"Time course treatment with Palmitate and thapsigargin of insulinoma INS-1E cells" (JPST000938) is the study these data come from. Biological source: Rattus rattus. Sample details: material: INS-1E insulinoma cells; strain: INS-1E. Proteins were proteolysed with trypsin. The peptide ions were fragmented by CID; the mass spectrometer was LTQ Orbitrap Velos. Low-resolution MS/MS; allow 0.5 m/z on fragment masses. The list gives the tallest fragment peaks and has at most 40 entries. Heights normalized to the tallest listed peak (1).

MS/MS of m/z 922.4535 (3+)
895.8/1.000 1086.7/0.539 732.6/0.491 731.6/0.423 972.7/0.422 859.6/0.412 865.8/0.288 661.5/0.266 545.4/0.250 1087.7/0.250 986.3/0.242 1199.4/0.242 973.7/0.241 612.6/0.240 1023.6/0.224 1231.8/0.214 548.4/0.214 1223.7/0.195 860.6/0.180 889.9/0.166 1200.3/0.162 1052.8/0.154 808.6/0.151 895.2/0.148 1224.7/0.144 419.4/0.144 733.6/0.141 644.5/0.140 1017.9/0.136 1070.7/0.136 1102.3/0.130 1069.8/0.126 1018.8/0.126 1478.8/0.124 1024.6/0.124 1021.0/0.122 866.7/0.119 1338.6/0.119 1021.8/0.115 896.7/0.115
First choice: (+304.21)-NELAYQM(+15.99)EQDHNLQSVLQER
Match confidence: confident, 99%
Share of listed intensity explained: 63%
Cleavages seen: 14 of 19
Protein: ATP-dependent RNA helicase A (Dhx9, A0A8I6ABZ7)
Residues: 369-388
Residues the ladder does not order: Y5-Q6, M7-Q9, L17-Q18, E19-R20
Peaks accounted for:
1086.7 → y9
732.6 → b4
731.6 → y6
972.7 → y8
859.6 → y7
661.5 → b3
545.4 → y4
1087.7 → y9 iso1
973.7 → y8 iso1
612.6 → y10++
1023.6 → b6
1231.8 → b18++
548.4 → b2
1223.7 → y10
860.6 → y7 iso1
1052.8 → b15-H2O++ or y17++
1224.7 → y10 iso1
419.4 → b1
733.6 → b4 iso1
644.5 → y5
1017.9 → b14++ or y16++
1102.3 → b16-H2O++
1024.6 → b6 iso1
1338.6 → y11